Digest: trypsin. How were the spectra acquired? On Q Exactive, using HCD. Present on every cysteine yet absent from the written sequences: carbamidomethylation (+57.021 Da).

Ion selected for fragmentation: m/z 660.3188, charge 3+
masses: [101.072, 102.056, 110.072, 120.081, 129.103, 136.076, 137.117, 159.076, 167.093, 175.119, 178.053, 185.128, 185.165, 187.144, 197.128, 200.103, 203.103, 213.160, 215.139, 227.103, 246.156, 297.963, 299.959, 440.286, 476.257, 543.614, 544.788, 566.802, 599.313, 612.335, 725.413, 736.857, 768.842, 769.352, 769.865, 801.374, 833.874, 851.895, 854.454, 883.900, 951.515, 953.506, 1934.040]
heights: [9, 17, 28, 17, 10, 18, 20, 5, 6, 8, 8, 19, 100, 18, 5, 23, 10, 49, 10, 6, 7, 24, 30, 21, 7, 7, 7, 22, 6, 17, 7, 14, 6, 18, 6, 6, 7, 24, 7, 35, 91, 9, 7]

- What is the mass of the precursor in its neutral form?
  Multiplying (m/z − 1.00728) by 3 gives a neutral mass of 1977.935 Da.

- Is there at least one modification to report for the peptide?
  Reportable modification: yes; oxidation on M7 and a heavy SILAC label on R18.

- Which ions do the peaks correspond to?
  imm. E = 102.06; imm. H = 110.07; y1 = 185.13; a2 = 185.17; LT-28 internal = 187.14; LT-18 internal = 197.13; b2 = 213.16; LT internal = 215.14; PE internal = 227.10; y4 = 440.29; y9(2+) = 476.26; y10(2+) = 544.79; y6 = 612.34; y7 = 725.41; y14-64(2+) = 736.86; y14(2+) = 768.84; y16-64(2+) = 851.90; y8 = 854.45; y16(2+) = 883.90; y9 = 951.52

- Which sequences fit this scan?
  VLTEDEM[Oxidation]GHPEIGDAIAR[Label:13C(6)15N(4)]
Conf.: very high

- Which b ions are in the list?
  b2.

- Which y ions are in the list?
  y1, y4, y6, y7, y8, y9, y10, y14 and y16.

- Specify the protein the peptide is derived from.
  Farnesyl pyrophosphate synthase (FDPS, P14324, Homo sapiens), residues 93 to 110.